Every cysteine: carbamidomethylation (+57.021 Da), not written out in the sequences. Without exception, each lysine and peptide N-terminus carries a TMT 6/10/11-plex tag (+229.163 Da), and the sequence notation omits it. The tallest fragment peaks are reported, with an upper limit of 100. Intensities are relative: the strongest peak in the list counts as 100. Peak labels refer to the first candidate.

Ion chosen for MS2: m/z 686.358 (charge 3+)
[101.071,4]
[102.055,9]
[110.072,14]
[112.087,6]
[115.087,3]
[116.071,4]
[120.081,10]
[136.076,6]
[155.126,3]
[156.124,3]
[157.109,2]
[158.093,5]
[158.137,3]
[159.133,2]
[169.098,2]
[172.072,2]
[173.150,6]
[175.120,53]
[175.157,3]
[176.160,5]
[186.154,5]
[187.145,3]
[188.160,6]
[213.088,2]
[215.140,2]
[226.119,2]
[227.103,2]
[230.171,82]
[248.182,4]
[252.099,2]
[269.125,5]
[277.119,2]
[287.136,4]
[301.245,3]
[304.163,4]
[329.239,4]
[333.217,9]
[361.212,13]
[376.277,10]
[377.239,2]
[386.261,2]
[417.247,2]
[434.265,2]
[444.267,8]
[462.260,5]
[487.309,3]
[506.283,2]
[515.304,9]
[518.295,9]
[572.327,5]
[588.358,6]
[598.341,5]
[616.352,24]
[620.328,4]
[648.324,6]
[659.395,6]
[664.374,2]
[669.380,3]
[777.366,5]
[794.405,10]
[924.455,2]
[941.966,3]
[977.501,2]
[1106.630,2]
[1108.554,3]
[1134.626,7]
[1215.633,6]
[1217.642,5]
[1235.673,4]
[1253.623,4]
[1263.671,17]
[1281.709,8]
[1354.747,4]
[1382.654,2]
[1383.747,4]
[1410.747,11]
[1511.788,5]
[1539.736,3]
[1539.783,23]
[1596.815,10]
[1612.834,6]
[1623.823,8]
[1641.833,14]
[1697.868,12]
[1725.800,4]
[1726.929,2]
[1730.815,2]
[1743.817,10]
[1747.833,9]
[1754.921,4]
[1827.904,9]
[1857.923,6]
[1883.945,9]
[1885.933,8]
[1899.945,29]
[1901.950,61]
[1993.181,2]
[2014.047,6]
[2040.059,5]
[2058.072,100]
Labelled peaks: 102.055 imm(E), 112.087 imm(R-17), 120.081 imm(F), 157.109 y1-18, 158.093 y1-17, 175.120 y1, 230.171 whole tag, 287.136 y2-17, 304.163 y2, 333.217 a1, 361.212 b1, 417.247 y3, 434.265 a2, 462.260 b2, 518.295 y4, 598.341 int EEK-18, 616.352 int EEK, 620.328 a4, 648.324 b4, 777.366 b5, 794.405 y6, 1106.630 a6, 1134.626 b6, 1235.673 a7, 1263.671 b7, 1410.747 b8, 1511.788 a9, 1539.783 b9
Best match: MTGEEKEFETIER (confidence 99%)
Mods: only the fixed ones; Calculated mass: 2056.0553 Da; Share of listed intensity explained: 40%; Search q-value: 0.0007; Neutral mass: 2056.052 Da; Order not fixed by the main ion series: G3-E4

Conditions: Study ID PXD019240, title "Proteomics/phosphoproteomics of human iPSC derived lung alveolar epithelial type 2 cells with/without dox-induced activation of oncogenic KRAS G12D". The biological source of the sample is Homo sapiens. The protease here was trypsin. Note that the instrument was Q Exactive HF-X. Fragments with a clear isotope pattern were recalculated as singly charged ions.